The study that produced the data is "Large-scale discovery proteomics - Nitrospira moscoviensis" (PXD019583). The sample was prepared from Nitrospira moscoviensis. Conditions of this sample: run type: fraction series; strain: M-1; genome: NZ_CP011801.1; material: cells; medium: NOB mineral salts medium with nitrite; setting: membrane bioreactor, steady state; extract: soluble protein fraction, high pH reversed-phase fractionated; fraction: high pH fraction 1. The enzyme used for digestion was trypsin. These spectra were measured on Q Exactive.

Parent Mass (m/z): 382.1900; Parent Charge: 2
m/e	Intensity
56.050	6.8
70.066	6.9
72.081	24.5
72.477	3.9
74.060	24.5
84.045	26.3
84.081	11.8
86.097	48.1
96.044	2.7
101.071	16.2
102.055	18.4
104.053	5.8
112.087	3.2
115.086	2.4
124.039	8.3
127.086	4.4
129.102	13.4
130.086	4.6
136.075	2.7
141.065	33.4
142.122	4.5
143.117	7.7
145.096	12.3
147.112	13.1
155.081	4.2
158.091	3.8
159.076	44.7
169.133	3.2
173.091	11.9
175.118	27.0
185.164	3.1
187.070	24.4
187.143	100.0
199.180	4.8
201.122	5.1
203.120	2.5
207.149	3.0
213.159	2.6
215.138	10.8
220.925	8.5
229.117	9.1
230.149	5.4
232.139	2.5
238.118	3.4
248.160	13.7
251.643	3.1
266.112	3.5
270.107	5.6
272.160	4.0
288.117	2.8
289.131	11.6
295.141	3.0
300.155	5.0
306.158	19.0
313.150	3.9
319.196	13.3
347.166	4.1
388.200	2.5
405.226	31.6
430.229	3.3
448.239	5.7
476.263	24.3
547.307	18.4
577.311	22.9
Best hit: GETAVMR (98%)
Calculated mass: 762.3694 Da
Mass error: -5.2 ppm
Bonds covered: 5 of 6
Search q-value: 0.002
Protein match: Aspartyl/glutamyl-tRNA(Asn/Gln) amidotransferase subunit B (gatB, A0A0K2GFU3)
Position in protein: 255-261
Species: Nitrospira moscoviensis
Fragment annotation:
- y1, 175.118
- y2, 306.158
- y3, 405.226
- y4, 476.263
- y5, 577.311
- b2, 187.070
- b3, 288.117
- y1-NH3, 158.091
- y2-NH3, 289.131
- y3-NH3, 388.200
- b3-H2O, 270.107
- a2, 159.076
- int(TAV), 272.160
- immonium V, 72.081
- immonium T, 74.060
- immonium E-H2O, 84.045
- immonium E, 102.055
- immonium M, 104.053
- immonium R-NH3, 112.087